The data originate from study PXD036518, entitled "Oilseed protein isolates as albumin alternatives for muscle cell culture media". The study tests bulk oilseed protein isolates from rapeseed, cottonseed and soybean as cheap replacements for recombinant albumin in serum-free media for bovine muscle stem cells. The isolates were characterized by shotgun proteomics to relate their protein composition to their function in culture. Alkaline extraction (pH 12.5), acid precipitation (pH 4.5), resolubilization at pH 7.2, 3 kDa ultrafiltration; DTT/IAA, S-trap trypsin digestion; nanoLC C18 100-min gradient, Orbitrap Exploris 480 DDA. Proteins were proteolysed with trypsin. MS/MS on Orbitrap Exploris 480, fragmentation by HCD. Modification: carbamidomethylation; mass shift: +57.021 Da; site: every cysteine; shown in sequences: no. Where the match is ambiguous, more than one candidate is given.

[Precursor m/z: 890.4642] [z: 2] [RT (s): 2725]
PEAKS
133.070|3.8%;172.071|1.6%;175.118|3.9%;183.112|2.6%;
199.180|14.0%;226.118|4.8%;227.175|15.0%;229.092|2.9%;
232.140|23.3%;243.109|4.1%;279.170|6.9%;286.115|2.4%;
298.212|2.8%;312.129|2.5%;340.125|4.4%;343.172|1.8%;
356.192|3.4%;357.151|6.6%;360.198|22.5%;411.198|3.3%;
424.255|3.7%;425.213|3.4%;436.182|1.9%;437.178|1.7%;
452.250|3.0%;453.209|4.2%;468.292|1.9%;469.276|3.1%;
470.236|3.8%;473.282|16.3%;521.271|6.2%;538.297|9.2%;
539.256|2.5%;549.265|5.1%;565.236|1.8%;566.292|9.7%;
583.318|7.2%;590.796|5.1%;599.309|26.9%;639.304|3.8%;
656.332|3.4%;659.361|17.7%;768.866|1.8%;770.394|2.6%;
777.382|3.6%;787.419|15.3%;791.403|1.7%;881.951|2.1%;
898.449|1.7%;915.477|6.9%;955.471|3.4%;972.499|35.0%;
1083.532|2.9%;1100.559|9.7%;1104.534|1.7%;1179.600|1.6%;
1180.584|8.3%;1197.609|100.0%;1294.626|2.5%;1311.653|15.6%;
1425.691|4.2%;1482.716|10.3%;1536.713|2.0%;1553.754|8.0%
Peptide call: LLAGNNPQGQQWLQGR
Probability correct: 50%
Alternatives: LIAGNNPQGQQWLQGR (prob. 50%)
Observed mass: 1778.914 Da
Peak identities, assuming the first:
1197.609 y10
972.499 y8
599.309 y10^2
232.140 y2
360.198 y3
659.361 y5
473.282 y4
1311.653 y11
787.419 y6
227.175 b2
199.180 a2
1482.716 y13
1100.559 y9
566.292 b6-NH3
1180.584 y10-NH3
1553.754 y14
583.318 b6
915.477 y7
357.151 int AGNN
590.796 y10-NH3^2
226.118 int PQ
1425.691 y12
243.109 int AGN
175.118 y1
777.382 y14^2
955.471 y8-NH3
356.192 int LAGN
656.332 y11^2
411.198 int PQGQ
469.276 b5
452.250 b5-NH3
229.092 int NN
1083.532 y9-NH3
298.212 b3
770.394 y6-NH3
1294.626 y11-NH3
539.256 int PQGQQ
286.115 int GNN
881.951 p-NH3^2
1536.713 y14-NH3
343.172 y3-NH3
768.866 y14-NH3^2
791.403 b8-NH3
898.449 y7-NH3
1104.534 b11-NH3
172.071 int GN